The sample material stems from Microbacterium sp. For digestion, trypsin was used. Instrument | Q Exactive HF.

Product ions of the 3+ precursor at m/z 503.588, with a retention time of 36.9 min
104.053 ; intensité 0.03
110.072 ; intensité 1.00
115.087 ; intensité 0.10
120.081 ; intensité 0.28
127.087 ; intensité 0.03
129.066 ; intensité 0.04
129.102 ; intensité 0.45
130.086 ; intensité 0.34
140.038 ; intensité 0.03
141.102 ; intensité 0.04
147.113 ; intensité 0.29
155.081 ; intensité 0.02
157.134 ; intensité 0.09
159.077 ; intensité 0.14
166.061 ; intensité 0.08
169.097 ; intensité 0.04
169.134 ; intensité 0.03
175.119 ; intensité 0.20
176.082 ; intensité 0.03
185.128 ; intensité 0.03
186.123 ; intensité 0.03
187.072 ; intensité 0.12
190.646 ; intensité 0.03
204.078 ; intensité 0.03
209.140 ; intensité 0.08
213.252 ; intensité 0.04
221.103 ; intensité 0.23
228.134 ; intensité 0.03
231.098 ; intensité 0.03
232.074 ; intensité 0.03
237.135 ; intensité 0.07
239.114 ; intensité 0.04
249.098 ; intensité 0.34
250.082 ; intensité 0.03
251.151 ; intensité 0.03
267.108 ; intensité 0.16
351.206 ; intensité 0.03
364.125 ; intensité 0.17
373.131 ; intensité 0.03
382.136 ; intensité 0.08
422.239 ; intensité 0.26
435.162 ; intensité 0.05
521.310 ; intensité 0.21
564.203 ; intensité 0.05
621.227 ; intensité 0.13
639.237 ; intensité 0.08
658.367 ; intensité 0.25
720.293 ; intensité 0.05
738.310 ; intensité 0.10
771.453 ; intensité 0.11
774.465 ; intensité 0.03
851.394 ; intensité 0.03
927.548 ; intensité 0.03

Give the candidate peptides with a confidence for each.
EHDAEGVIHVAGFK
Estimated probability: 99%

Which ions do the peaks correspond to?
- 110.07: immonium H
- 120.08: immonium F
- 129.07: AG internal
- 129.10: y1-H2O
- 130.09: y1-NH3
- 147.11: y1
- 159.08: DA-CO internal
- 187.07: DA internal
- 209.14: HV-CO internal
- 228.13: VAG internal
- 237.14: HV internal
- 239.11: a2
- 249.10: b2-H2O
- 251.15: IH internal
- 267.11: b2
- 351.21: y3
- 364.13: b3-H2O
- 382.14: b3
- 422.24: y4
- 435.16: b4-H2O
- 521.31: y5
- 564.20: b5-H2O
- 621.23: b6-H2O
- 639.24: b6
- 658.37: y6
- 720.29: b7-H2O
- 738.31: b7
- 771.45: y7
- 851.39: b8
- 927.55: y9